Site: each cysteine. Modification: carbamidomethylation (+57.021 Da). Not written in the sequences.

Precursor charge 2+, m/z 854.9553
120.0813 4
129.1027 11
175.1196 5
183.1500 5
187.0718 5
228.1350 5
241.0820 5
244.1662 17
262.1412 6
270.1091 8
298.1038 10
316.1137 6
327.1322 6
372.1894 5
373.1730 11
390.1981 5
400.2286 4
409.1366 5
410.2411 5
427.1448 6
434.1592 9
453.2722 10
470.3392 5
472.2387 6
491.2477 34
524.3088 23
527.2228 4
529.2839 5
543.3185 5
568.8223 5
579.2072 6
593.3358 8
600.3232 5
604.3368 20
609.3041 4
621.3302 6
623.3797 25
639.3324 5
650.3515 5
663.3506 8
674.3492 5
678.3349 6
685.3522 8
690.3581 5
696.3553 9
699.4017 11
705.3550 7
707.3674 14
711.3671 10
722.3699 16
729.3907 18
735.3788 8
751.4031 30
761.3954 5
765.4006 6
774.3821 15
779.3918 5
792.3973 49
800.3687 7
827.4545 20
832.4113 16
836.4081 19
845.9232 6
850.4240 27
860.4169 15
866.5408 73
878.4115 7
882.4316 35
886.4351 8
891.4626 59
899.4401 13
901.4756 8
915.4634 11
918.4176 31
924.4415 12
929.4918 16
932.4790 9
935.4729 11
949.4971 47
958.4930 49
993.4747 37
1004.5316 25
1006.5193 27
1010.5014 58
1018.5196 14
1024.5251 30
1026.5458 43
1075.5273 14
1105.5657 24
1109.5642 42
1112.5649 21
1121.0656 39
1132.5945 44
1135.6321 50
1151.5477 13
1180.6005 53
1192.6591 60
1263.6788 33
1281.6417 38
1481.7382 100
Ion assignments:
mz,ion
120.0813,imm(F)
129.1027,y1-H2O
262.1412,y2
372.1894,y3-H2O
373.1730,y3-NH3
390.1981,y3
410.2411,b4-H2O
491.2477,y4
600.3232,b6
604.3368,y5
699.4017,b7
751.4031,y6
827.4545,b8
882.4316,y7
958.4930,b9
993.4747,y8-NH3
1010.5014,y8
1105.5657,b10
1109.5642,y9
1180.6005,y10
1281.6417,y11
1481.7382,y13
Matches:
* KVAETAVQMFITQDK - almost certain
Calculated monoisotopic mass: 1707.8866 Da; Mass error: +5.6 ppm; Intensity explained: 33%; Bonds covered: 11 of 14; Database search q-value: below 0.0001; Residues whose order the peaks leave open: K1-V2, A3-E4, D14-K15

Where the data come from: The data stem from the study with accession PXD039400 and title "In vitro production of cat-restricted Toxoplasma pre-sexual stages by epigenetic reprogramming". Organisms in this study: Homo sapiens and Toxoplasma gondii RH. Experimental condition: strain: RH AP2XII-1 mAID / AP2XI-2 mAID; material: infected human foreskin fibroblast cells; genotype: AP2XII-1 and AP2XI-2 conditional double knockdown (auxin-inducible degron); treatment: indole-3-acetic acid (AP2 depletion); time: 48 h; medium: DMEM with 10% fetal bovine serum. Peptides were produced with trypsin as the protease. Spectrometer: Q Exactive HF.